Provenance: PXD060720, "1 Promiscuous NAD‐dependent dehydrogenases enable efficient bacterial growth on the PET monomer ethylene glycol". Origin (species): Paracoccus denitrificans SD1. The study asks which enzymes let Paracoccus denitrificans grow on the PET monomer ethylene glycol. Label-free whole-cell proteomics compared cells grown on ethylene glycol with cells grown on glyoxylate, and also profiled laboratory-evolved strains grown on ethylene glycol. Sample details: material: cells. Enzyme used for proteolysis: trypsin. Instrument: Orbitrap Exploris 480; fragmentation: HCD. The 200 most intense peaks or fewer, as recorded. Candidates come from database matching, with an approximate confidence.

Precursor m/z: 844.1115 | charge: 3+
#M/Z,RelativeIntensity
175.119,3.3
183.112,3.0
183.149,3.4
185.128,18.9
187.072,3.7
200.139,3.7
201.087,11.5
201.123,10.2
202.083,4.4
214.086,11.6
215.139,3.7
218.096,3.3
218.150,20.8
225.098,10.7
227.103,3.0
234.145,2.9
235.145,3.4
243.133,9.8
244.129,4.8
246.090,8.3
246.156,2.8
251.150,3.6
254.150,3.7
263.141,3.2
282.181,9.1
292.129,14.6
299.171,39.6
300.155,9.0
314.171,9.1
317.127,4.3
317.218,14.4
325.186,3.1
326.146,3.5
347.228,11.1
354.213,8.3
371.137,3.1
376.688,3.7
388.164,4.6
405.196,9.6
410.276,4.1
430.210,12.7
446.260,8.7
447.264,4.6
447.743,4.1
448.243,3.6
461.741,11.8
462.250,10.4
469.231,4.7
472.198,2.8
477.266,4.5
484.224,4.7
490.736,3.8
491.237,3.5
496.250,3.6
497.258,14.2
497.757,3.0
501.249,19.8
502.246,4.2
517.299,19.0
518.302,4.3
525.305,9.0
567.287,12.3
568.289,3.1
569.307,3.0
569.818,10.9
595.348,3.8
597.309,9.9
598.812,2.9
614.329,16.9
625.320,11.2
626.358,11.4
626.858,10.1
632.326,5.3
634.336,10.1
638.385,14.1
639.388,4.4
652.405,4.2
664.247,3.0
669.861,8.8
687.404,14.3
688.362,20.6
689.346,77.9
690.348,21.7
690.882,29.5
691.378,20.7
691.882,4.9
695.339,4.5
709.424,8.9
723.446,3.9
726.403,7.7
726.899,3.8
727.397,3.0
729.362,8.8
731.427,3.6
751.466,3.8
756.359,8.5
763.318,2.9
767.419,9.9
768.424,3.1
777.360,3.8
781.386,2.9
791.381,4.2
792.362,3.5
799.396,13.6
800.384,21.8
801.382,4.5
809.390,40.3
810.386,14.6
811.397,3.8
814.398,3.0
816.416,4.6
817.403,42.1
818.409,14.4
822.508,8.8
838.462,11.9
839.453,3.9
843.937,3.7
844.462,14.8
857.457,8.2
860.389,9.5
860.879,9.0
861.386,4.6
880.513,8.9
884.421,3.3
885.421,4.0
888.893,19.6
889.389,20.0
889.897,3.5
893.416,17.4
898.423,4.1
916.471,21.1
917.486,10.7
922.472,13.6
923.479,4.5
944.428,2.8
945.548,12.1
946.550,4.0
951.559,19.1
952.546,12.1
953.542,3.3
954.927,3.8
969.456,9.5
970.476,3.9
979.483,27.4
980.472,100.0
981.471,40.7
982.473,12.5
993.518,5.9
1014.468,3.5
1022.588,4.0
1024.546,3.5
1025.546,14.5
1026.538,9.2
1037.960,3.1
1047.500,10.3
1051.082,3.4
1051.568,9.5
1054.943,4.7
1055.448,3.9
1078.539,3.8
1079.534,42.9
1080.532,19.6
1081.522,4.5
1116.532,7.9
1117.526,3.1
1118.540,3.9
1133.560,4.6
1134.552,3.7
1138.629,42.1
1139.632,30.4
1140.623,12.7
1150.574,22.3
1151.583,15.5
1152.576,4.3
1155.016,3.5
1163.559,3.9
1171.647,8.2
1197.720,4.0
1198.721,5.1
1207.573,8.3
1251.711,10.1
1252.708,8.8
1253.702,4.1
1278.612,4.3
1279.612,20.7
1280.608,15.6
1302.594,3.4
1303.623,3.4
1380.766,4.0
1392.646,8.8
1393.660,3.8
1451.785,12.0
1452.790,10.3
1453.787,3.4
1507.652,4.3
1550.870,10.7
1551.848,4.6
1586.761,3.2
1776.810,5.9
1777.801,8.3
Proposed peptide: ALNMALDKPALIEAVYQGN[Deamidated]AEVAK
Assignment confidence: near certain
Mods: deamidation on N19; Chemical formula: C112H184N28O36S; Bond coverage: 20 of 23; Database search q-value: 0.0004; Organism: Paracoccus denitrificans; Precursor neutral mass: 2529.313 Da; Order taken from the database: A1-L2, P9-A10, A23-K24
Fragment annotation:
185.128	b2
187.072	N[Deamidated]A internal
200.139	y2-H2O
201.087	EA internal
201.123	y2-NH3
215.139	IE-CO internal
218.096	NM-CO internal
218.150	y2
235.145	VY-CO internal
243.133	IE internal
244.129	DK internal
246.090	NM internal
263.141	VY internal
282.181	PAL internal
292.129	YQ internal
299.171	b3
300.155	ALD internal
314.171	IEA internal
317.127	NMA internal
317.218	y3
410.276	KPAL internal
430.210	b4
446.260	y4
447.264	y4 iso1
484.224	b5-NH3
490.736	y9^2
491.237	y9^2 iso1
501.249	b5
517.299	y5
518.302	y5 iso1
569.818	b11^2
595.348	PALIEA internal
597.309	b6-NH3
614.329	b6
626.358	b12^2
626.858	b12^2 iso1
632.326	y6
689.346	y7
690.348	y7 iso1
690.882	b13^2
691.378	b13^2 iso1
691.882	b13^2 iso2
726.403	b14^2
726.899	b14^2 iso1
727.397	b14^2 iso2
729.362	b7
767.419	b15-NH3^2
799.396	y8-H2O
800.384	y8-NH3
801.382	y8-NH3 iso1
817.403	y8
818.409	y8 iso1
839.453	b8-H2O
857.457	b8
980.472	y9
981.471	y9 iso1
982.473	y9 iso2
1025.546	b10
1079.534	y10
1080.532	y10 iso1
1138.629	b11
1139.632	b11 iso1
1150.574	y11
1151.583	y11 iso1
1152.576	y11 iso2
1251.711	b12
1252.708	b12 iso1
1253.702	b12 iso2
1279.612	y12
1280.608	y12 iso1
1380.766	b13
1451.785	b14
1452.790	b14 iso1
1453.787	b14 iso2
1550.870	b15